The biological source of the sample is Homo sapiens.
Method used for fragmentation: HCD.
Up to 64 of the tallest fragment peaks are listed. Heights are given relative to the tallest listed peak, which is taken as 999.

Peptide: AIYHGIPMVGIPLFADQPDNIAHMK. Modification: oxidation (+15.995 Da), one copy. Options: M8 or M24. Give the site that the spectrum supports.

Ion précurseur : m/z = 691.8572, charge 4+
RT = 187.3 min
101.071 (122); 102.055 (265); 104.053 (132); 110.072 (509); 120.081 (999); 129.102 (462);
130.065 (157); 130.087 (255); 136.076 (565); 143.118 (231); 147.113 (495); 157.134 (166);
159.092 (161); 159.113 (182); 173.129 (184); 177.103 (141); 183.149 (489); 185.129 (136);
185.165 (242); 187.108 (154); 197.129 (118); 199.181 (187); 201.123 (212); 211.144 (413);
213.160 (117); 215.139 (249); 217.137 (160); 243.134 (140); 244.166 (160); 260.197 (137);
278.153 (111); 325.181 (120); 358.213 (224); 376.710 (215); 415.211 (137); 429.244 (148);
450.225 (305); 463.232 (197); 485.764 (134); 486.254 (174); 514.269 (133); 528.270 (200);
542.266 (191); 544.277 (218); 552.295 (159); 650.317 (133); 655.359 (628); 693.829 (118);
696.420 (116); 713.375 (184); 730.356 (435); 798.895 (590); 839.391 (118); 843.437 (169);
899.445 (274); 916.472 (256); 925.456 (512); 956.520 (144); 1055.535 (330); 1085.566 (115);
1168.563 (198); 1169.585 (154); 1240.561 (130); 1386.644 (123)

So it is M8: AIYHGIPM(ox)VGIPLFADQPDNIAHMK. A modification at M8 accounts for b8^2 at 450.225, y14^2 at 798.895 and y8 at 925.456, whereas one at M24 does not.

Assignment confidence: 99%
Fragment matches:
101.071: immonium Q
104.053: immonium M
110.072: immonium H
120.081: immonium F
129.102: y1-18
130.087: y1-17
136.076: immonium Y
147.113: y1
157.134: a2
183.149: internal-IP-28
185.129: b2
211.144: internal-IP
278.153: y2
358.213: internal-PLF
376.710: b7^2
415.211: y3
450.225: b8^2
463.232: y8^2
486.254: y4
514.269: internal-PM(ox)VGI
528.270: b10^2
542.266: b5
544.277: internal-PLFAD
655.359: b6
693.829: y12^2
713.375: y6
798.895: y14^2
899.445: b8
925.456: y8
1055.535: b10
1386.644: y12